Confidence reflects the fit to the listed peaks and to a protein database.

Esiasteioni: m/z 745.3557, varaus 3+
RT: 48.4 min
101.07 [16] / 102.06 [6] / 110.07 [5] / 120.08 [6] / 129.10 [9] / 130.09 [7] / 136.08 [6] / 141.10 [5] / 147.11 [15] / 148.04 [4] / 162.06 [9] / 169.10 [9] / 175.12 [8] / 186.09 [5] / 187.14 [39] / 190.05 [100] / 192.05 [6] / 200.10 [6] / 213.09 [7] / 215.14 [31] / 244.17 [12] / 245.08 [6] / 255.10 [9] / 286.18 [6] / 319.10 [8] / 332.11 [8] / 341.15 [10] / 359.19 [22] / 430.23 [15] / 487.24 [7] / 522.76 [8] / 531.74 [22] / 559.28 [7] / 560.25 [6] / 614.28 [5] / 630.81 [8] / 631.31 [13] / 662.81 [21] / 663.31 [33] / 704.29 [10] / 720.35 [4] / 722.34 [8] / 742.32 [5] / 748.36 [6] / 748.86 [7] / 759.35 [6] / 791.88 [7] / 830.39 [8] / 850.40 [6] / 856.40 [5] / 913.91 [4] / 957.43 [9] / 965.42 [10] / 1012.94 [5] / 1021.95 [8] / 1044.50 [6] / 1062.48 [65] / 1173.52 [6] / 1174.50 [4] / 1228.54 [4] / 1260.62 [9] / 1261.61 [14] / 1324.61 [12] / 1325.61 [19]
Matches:
1. TLAQAM[+15.9949]LNNAQPDQYEAPDK 99%
Elemental formula: C94H148N26O35S | Matched intensity: 41% | Bond coverage: 10 of 19 | From protein: Transportin-1 (TNPO1, Q92973) | Position in protein: 627-646 | Protein's organism: Homo sapiens | Observed mass: 2233.045 Da
Peak annotations:
147.11 → y1
359.19 → y3
430.23 → y4
559.28 → y5
722.34 → y6
850.40 → y7
965.42 → y8
1062.48 → y9
531.74 → y9++
215.14 → b2
286.18 → b3
129.10 → y1-H2O
130.09 → y1-NH3
1173.52 → y10-NH3
187.14 → a2
341.15 → QPD internal
704.29 → PDQYEA internal
101.07 → immonium Q
102.06 → immonium E
136.08 → immonium Y

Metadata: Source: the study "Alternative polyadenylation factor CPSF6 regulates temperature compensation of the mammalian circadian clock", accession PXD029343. Material from Homo sapiens was analysed. Recorded for this sample: strain: U-2 OS; material: cells. Enzymatic digestion was performed using trypsin. Acquisition details: instrument Q Exactive HF, fragmentation HCD.